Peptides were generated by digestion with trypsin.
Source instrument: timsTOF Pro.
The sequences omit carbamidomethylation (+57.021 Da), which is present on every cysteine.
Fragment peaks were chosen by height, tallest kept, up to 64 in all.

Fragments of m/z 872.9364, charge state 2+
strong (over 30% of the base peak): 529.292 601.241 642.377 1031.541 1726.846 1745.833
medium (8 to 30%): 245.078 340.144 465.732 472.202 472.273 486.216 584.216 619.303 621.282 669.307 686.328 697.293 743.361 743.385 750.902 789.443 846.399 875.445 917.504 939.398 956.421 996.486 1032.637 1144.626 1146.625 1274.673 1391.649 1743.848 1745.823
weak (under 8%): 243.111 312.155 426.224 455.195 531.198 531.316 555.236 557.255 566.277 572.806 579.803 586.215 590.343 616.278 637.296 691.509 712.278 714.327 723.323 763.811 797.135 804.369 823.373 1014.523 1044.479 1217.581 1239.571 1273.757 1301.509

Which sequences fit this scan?
DELNEINQFLGPVEK
Conf.: near certain, 99%
Could also be: none

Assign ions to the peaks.
472.273 = y4 | 529.292 = y5 | 642.377 = y6 | 789.443 = y7 | 917.504 = y8 | 1031.541 = y9 | 1144.626 = y10 | 750.902 = y13²⁺ | 245.078 = b2 | 472.202 = b4 | 601.241 = b5 | 714.327 = b6 | 956.421 = b8 | 1014.523 = y9-NH3 | 340.144 = b3-H2O | 584.216 = b5-NH3 | 697.293 = b6-NH3 | 939.398 = b8-NH3 | 686.328 = a6 | 486.216 = internal-ELNE

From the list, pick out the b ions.
b2, b4, b5, b6 and b8.

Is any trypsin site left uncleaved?
No missed sites.

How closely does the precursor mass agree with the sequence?
We calculate m/z 872.9412, so the error is -5.5 ppm.